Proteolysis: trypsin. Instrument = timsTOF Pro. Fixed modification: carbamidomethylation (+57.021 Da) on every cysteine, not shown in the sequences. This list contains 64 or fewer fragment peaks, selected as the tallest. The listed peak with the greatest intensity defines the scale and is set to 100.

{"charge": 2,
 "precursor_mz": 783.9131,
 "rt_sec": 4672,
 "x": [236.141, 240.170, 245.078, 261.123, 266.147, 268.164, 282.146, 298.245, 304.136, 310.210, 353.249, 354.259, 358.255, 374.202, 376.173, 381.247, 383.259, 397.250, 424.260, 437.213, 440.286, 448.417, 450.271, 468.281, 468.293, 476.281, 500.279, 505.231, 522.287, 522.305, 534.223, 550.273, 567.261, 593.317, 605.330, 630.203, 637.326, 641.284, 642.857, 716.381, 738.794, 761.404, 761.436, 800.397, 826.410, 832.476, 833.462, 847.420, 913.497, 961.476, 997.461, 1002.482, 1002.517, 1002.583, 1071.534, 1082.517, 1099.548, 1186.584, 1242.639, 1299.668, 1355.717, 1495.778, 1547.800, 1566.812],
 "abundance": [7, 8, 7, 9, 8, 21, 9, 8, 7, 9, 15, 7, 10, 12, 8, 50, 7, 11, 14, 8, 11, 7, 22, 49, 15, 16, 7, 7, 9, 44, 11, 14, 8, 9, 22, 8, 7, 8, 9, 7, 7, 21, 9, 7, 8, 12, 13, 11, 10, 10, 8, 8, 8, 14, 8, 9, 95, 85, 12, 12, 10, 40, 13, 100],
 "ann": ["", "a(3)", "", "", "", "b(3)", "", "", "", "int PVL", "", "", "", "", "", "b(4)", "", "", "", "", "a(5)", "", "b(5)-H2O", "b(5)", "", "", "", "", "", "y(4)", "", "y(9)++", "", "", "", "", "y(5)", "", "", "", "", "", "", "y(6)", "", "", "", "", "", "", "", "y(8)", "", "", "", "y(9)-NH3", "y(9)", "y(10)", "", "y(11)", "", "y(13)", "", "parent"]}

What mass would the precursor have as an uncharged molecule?
From (m/z − 1.00728) × 2 we get 1565.812 Da.

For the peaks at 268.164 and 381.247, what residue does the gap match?
Observed difference: 113.083. Matching residue: leucine or isoleucine (L/I). Residue mass: 113.084.

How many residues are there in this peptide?
Peptide length = 14 residues.

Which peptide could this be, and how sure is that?
APVLSPTTYDTVFR
Estimated confidence: 99%

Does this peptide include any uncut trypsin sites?
Zero.

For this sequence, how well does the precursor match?
Computed m/z 783.9118, giving +1.7 ppm error.

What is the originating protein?
NADPH--cytochrome P450 reductase (ccr1, P36587), residues 346 to 359.